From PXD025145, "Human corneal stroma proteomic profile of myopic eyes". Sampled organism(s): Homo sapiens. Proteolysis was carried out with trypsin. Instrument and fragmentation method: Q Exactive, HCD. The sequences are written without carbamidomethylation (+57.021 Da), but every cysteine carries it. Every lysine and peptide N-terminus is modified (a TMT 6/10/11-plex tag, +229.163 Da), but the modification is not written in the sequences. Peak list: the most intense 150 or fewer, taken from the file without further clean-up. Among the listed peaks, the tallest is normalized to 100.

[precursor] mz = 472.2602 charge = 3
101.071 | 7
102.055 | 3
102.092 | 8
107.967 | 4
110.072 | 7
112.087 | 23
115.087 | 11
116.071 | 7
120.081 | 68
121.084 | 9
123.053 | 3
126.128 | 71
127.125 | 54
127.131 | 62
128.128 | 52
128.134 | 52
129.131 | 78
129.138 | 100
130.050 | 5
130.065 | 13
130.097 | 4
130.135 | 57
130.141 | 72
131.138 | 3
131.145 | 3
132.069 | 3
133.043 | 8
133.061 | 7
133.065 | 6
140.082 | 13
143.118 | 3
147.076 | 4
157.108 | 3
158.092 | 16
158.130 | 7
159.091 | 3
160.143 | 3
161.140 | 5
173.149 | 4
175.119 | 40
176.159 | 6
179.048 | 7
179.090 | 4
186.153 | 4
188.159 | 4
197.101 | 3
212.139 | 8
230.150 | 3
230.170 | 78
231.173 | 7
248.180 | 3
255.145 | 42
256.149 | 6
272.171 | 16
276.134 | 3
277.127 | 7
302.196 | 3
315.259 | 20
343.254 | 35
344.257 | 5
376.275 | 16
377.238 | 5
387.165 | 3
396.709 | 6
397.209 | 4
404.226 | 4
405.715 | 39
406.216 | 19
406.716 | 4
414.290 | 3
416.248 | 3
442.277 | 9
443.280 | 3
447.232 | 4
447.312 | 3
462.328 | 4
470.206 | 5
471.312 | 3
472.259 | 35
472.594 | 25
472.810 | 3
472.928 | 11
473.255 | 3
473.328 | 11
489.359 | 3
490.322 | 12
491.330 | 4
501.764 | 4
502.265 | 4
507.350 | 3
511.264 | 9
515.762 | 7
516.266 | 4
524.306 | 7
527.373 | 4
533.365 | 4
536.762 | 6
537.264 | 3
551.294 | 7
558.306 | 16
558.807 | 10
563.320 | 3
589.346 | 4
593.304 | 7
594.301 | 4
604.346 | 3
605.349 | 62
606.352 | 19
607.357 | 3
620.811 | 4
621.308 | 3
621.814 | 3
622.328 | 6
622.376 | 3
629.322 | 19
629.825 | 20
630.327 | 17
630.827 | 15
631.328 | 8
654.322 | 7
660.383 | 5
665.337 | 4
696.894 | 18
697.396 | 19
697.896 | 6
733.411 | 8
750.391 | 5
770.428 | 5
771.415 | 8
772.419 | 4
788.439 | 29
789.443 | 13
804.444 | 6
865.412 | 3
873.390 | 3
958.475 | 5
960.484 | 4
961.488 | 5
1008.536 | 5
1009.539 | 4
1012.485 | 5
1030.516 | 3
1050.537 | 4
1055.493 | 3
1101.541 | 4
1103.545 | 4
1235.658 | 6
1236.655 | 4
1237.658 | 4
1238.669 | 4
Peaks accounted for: {"175.119": "y1", "272.171": "y2", "442.277": "y4", "589.346": "y5", "660.383": "y6", "788.439": "y7", "536.762": "y9²⁺", "343.254": "b1", "490.322": "b2", "1030.516": "b7", "157.108": "y1-H2O", "158.092": "y1-NH3", "255.145": "y2-NH3", "771.415": "y7-NH3", "1055.493": "y9-NH3", "315.259": "a1", "462.328": "a2", "472.259": "precursor³⁺", "276.134": "internal AFG", "101.071": "Q immonium", "112.087": "R-NH3 immonium", "120.081": "F immonium", "230.170": "cleaved tag", "126.128": "reporter", "127.125": "reporter", "127.131": "reporter", "128.128": "reporter", "128.134": "reporter", "129.131": "reporter", "129.138": "reporter", "130.135": "reporter", "130.141": "reporter", "131.138": "reporter", "131.145": "reporter", "121.084": "F immonium+i", "231.173": "cleaved tag+i", "256.149": "y2-NH3+i", "344.257": "b1+i", "443.280": "y4+i", "472.594": "precursor³⁺+i", "472.928": "precursor³⁺+2i", "537.264": "y9²⁺+i", "772.419": "y7-NH3+i", "789.443": "y7+i"}
Candidate sequences:
  LFDQAFGLPR with a sodium ion in place of a proton (+21.982 Da); the site is not settled | 90%